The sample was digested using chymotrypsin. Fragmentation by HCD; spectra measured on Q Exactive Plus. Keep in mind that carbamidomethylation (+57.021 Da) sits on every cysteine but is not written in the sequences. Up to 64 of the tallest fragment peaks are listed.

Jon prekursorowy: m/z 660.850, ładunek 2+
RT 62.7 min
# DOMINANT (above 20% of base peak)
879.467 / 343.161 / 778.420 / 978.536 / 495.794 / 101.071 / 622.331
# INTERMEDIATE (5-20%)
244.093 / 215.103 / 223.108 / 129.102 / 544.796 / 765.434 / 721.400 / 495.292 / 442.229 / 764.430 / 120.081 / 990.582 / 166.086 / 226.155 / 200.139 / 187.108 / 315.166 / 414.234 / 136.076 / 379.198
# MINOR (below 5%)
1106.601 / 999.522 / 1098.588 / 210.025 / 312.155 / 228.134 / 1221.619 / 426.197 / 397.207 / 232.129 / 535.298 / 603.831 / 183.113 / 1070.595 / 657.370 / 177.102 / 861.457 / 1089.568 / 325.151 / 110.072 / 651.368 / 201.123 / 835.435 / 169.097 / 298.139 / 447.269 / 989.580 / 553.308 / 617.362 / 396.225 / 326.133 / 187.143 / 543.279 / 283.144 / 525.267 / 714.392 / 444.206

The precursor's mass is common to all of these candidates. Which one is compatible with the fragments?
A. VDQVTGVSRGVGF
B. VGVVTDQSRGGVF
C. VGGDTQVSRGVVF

(A)

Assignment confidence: high
Fragment annotation:
m/z 101.071: imm(Q)
m/z 120.081: imm(F)
m/z 166.086: y1
m/z 183.113: VT-H2O internal
m/z 187.108: a2
m/z 200.139: QV-CO internal
m/z 201.123: VT internal
m/z 215.103: b2
m/z 223.108: y2
m/z 228.134: QV internal
m/z 244.093: DQ internal
m/z 315.166: a3
m/z 325.151: b3-H2O
m/z 326.133: b3-NH3
m/z 343.161: b3
m/z 379.198: y4
m/z 414.234: a4
m/z 442.229: b4
m/z 444.206: DQVT internal
m/z 525.267: b5-H2O
m/z 535.298: y5
m/z 543.279: b5
m/z 544.796: y11-H2O++
m/z 622.331: y6
m/z 721.400: y7
m/z 778.420: y8
m/z 861.457: y9-H2O
m/z 879.467: y9
m/z 978.536: y10
m/z 999.522: b10
m/z 1070.595: a11
m/z 1089.568: y11-NH3
m/z 1098.588: b11
m/z 1106.601: y11
m/z 1221.619: y12